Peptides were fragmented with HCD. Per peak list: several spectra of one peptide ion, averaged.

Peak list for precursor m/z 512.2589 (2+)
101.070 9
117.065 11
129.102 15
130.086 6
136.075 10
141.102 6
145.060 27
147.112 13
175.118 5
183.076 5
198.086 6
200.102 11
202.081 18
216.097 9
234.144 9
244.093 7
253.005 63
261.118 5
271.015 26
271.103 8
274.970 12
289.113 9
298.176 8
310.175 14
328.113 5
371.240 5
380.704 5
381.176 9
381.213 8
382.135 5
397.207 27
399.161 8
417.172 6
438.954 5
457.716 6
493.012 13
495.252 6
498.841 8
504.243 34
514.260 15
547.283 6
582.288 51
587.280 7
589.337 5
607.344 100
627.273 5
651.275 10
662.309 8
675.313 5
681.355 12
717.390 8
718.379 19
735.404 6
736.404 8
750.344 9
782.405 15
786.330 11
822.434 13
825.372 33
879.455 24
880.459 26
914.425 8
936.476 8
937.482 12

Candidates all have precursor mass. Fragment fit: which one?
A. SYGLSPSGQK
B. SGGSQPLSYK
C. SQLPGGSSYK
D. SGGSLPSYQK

Pick B, SGGSQPLSYK. b and y ions that find a matching peak: 2 for A, 12 for B, 5 for C and 8 for D.

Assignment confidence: 0.99
Peak labels:
imm(Q)	101.070
a2+	117.065
y1-H2O+	129.102
y1-NH3+	130.086
imm(Y)	136.075
b2+	145.060
y1+	147.112
b3+	202.081
a4+	261.118
b4-H2O+	271.103
b4+	289.113
PLS internal	298.176
y2+	310.175
y3+	397.207
b5-H2O+	399.161
b5+	417.172
y5-H2O+	589.337
y5+	607.344
y6-H2O+	717.390
y6-NH3+	718.379
y6+	735.404
y7+	822.434
y8+	879.455
y8+ isotope	880.459
y9+	936.476